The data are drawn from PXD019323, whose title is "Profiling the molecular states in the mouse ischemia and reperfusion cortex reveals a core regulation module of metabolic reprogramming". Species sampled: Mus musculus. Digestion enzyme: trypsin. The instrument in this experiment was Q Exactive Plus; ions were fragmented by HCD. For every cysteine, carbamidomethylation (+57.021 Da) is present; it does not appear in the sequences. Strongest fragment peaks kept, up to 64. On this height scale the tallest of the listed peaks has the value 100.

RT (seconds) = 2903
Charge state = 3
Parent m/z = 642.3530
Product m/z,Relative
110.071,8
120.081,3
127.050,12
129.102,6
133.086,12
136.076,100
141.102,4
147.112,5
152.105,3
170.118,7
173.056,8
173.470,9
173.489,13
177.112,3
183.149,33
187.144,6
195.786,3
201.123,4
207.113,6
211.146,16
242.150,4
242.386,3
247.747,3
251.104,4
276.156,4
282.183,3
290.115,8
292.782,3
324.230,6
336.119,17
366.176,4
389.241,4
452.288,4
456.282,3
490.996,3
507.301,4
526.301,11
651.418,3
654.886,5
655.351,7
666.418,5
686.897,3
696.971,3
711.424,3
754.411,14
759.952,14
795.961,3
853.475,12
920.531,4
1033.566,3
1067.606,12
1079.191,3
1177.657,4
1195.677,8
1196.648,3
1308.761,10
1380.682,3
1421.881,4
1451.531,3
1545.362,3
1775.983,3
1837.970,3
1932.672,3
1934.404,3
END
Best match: GDYAPILQK(hib)VVEHLEK
Confidence in the match: low
Could also be: GDYAPIIQK(hib)VVEHLEK [low]
Precursor neutral mass: 1924.037 Da
Identified fragments (top candidate): 136.08 -> Y immonium | 183.15 -> internal-PI-CO | 336.12 -> b_3 | 211.15 -> internal-PI | 754.41 -> y_6 | 759.95 -> y_12^2 | 1067.61 -> y_8 | 853.48 -> y_7 | 526.30 -> y_4 | 1308.76 -> y_10 | 1195.68 -> y_9 | 173.06 -> b_2 | 110.07 -> H immonium | 655.35 -> y_5 | 324.23 -> internal-PIL | 129.10 -> y_1-H2O | 666.42 -> internal-PILQK(hib) | 654.89 -> y_10^2 | 147.11 -> y_1 | 242.15 -> internal-LQ | 276.16 -> y_2 | 452.29 -> internal-PILQ | 366.18 -> internal-VEH | 1177.66 -> y_9-H2O | 389.24 -> y_3 | 456.28 -> internal-LQK(hib) | 282.18 -> internal-API | 711.42 -> y_11^2